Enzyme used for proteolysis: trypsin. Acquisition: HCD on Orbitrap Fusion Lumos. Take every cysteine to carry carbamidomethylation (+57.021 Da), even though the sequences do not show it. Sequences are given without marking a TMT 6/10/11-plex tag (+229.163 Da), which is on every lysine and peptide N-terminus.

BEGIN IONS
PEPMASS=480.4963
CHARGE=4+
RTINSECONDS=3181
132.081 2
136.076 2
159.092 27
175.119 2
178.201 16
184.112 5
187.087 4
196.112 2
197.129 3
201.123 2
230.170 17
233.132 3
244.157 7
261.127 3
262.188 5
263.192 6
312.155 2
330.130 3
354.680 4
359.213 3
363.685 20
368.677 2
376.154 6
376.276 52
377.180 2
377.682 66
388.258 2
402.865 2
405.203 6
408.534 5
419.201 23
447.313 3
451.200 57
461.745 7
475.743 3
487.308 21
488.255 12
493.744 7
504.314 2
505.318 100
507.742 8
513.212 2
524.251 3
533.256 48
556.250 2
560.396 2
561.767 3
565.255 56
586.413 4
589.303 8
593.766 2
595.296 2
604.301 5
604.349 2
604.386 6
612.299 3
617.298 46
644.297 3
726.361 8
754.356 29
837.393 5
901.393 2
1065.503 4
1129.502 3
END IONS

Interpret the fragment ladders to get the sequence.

A precursor at m/z 480.4963 with charge 4+ means a neutral mass of 1917.956 Da.

y series, read from the C-terminus, starting from water plus a proton (19.018):
y1 376.276: +357.258 = K(+229.16)
y2 505.318: +129.042 = E
y3 604.386: +99.068 = V
From the final y ion to the full peptide (MH+): 1314.58 = an open gap

b series from the N-terminal end, starting value H+ (1.007):
b1 359.213: +358.206 = E with the terminal +229.16
b2 488.255: +129.042 = E
b3 617.298: +129.043 = E
b4 754.356: +137.058 = H
b5 901.393: +147.037 = M(+15.99)
b7 1129.502: +228.109 = possibly D + L/I, or E + V, or M + P (order not shown)

The complement of y 604.386 lies 186.08 from b 1129.502: W

The steps fix EEEHM[Oxidation]<gap 228.109>WVEK, where a mass stands for residues that they leave open.

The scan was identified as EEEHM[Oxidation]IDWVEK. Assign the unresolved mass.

228.109 = ID (calculated 228.111)
Peptide mass: 1917.955 Da (calculated).

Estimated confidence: very high
What each peak is: 505.318: y2+, 377.682: b4++, 451.200: b5++, 565.255: b7++, 376.276: y1+, 617.298: b3+, 754.356: b4+, 159.092: immonium W, 487.308: y2-H2O+, 230.170: cleaved tag, 488.255: b2+, 726.361: a4+, 507.742: b6++, 589.303: a3+, 244.157: y2-H2O++, 376.154: internal M[Oxidation]ID, 604.386: y3+, 837.393: b5-CH4SO+, 1065.503: b7-CH4SO+, 1129.502: b7+, 359.213: b1+, 261.127: internal M[Oxidation]I, 233.132: internal M[Oxidation]I-CO, 556.250: b7-H2O++, 901.393: b5+, 368.677: b4-H2O++, 513.212: internal HM[Oxidation]ID